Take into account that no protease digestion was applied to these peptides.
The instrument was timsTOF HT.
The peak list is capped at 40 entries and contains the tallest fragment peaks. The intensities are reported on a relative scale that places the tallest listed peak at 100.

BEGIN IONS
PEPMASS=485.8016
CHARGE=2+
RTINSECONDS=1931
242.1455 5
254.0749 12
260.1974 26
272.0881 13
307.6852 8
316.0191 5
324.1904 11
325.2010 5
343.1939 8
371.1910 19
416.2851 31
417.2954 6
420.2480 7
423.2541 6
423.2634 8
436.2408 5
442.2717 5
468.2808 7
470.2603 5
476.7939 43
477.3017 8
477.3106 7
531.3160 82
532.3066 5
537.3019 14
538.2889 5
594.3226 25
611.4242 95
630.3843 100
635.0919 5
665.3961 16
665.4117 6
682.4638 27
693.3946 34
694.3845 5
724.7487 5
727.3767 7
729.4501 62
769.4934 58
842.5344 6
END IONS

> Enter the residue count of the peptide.
Residues: 9.

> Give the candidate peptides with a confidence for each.
QLVVDGVKL (99%)

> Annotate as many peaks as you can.
b2	242.1455
y2	260.1974
b3-NH3	324.1904
VVDG internal	371.1910
y4	416.2851
b8++	420.2480
b4-NH3	423.2634
precursor-H2O++	476.7939
y5	531.3160
b5-H2O	537.3019
b5-NH3	538.2889
b6-H2O	594.3226
y6	630.3843
b7-H2O	693.3946
b7-NH3	694.3845
y7	729.4501
y8	842.5344

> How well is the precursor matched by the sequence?
The calculated m/z is 485.8002, so the error is +2.8 ppm.

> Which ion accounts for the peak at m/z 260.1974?
At m/z 260.1974 the ion is y2, which denotes the last 2 residues (KL), charge 1+.